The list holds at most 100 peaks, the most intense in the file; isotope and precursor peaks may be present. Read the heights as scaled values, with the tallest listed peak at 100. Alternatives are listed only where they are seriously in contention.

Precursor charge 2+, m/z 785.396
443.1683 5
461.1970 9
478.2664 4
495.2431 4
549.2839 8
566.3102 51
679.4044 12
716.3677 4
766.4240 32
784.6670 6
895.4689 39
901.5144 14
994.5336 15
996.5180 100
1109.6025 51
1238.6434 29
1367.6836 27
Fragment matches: y4-NH3 (549.2839), y4 (566.3102), y6 (766.4240), y7 (895.4689), y8 (996.5180), y9 (1109.6025), y10 (1238.6434), y11 (1367.6836)
Shortlist:
1) TTEELTESIPFFR | 99%
Chemical formula: C71H108N16O24; Calculated monoisotopic mass: 1568.7722 Da; Matched intensity: 82%; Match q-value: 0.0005; Observed mass: 1568.777 Da; Residues the ladder does not order: S8-I9, P10-R13

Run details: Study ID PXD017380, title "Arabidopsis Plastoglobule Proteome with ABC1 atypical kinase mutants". In terms of species, the sample is from Arabidopsis thaliana. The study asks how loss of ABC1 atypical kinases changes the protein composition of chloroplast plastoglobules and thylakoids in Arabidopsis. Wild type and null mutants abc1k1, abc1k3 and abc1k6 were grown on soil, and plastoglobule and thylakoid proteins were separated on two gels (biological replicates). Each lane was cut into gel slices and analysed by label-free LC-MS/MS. Sample details: strain: Col-0; time: 2.5 weeks growth; medium: soil, 16 hour photoperiod. The peptides result from digestion with trypsin. The mass spectrometer was Q Exactive.